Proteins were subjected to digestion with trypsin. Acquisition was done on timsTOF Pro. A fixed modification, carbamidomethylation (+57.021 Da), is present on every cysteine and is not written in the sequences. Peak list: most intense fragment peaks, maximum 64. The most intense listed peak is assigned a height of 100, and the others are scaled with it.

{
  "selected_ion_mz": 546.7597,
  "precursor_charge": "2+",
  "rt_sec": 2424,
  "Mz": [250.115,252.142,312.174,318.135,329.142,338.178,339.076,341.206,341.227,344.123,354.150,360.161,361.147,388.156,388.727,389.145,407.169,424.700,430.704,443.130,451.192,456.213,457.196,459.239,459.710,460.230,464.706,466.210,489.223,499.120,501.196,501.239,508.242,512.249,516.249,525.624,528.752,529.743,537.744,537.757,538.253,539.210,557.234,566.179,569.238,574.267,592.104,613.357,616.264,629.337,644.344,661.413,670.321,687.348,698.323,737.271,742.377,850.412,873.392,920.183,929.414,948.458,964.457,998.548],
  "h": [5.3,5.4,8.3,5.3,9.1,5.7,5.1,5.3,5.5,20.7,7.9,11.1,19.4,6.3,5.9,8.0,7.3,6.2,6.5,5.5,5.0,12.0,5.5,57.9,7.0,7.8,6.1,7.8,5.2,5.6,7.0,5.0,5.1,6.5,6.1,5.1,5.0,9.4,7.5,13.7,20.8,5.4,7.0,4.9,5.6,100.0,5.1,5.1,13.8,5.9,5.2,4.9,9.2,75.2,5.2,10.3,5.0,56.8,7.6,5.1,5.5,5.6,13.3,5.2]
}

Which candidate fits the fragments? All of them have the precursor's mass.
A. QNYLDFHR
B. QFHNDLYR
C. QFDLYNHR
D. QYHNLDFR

A, i.e. QNYLDFHR.

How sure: 0.99
Ion assignments: 312.174 = y2+ | 388.156 = b3-H2O+ | 389.145 = b3-NH3+ | 451.192 = b7-NH3++ | 459.239 = y3+ | 459.710 = b7++ | 501.239 = b4-H2O+ | 537.757 = prec-H2O++ | 538.253 = prec-NH3++ | 557.234 = y4-NH3+ | 574.267 = y4+ | 616.264 = b5-H2O+ | 670.321 = y5-NH3+ | 687.348 = y5+ | 850.412 = y6+ | 964.457 = y7+